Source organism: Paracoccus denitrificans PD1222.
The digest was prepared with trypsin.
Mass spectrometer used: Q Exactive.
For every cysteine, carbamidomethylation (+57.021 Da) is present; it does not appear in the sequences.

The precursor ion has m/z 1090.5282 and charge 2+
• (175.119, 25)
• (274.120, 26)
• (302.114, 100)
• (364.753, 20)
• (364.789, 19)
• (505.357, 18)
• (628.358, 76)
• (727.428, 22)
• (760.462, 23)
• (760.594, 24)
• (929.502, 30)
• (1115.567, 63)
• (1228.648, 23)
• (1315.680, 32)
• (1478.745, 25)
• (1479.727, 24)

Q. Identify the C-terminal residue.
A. Arginine [R].

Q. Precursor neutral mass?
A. It comes to 2179.042 Da, via (m/z − 1.00728) × 2.

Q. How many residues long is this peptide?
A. Its length is 19 residues.

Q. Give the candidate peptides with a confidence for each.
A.
#1 DWITGEYSIADMAVGPWLR | 99%

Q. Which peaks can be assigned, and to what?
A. y1 175.119; a2 274.120; b2 302.114; y5 628.358; y6 727.428; y8 929.502; y10 1115.567; y11 1228.648; y12 1315.680; y13 1478.745

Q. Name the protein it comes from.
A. Glutathione S-transferase, N-terminal domain (Pden_2264, A1B4B2), residues 178 to 196.

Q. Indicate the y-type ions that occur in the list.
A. y1, y5, y6, y8, y10, y11, y12 and y13.

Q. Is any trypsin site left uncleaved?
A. None.